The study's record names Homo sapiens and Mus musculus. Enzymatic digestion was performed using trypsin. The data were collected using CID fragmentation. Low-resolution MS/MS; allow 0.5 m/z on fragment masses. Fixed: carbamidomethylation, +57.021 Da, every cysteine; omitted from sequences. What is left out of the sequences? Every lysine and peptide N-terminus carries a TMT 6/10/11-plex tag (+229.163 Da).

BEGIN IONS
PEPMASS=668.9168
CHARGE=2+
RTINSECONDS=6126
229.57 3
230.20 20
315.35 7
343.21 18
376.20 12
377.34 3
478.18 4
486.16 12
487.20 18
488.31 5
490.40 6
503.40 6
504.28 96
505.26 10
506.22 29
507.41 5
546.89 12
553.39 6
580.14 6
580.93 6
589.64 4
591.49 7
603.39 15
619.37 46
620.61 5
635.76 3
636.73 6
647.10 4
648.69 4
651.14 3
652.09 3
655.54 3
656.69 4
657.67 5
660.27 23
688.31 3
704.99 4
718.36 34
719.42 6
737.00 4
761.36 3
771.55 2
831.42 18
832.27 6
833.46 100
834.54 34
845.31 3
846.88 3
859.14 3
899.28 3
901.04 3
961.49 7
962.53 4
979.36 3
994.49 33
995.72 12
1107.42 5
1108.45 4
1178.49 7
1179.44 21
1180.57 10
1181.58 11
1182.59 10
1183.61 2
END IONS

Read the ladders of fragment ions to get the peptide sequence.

The 2+ precursor at m/z 668.9168 corresponds to a neutral mass of 1335.819 Da.

Start at 19.018 (water plus a proton) and follow the y series from the C-terminus:
y1 376.20: +357.18 = K(+229.16)
y2 504.28: +128.08 = Q
y4 718.36: +214.08 = a mass that would fit D + V, or L/I + T
y5 831.42: +113.06 = L/I
y6 994.49: +163.07 = Y
Last y ion to MH+: 342.34 = L/I with the terminal +229.16

In the b series, reading runs from the N-terminus and begins at a proton (1.007):
b1 343.21: +342.20 = L/I with the terminal +229.16
b2 506.22: +163.01 = Y
b? 833.46: +327.24 = unidentified residues
b? 961.49: +128.03 = Q
From the last b ion to the whole peptide (MH+ - H2O): 357.33 = K(+229.16)

What the steps support is LYL[214.08 Da]QK; they leave the rest open. Read L as L or I.

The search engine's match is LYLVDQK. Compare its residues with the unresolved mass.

214.08 Da is VD, whose residues add up to 214.095.
Whole peptide: calculated 1335.817 Da, measured 1335.819.

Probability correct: 99%
Fragment annotation:
315.35: a1
343.21: b1
376.20: y1
377.34: y1 M+1
478.18: a2
487.20: y2-NH3
504.28: y2
505.26: y2 M+1
506.22: b2
507.41: b2 M+1
591.49: a3
619.37: b3 or y3
718.36: y4
719.42: y4 M+1
831.42: y5
832.27: y5 M+1
833.46: b5
834.54: b5 M+1
961.49: b6
962.53: b6 M+1
994.49: y6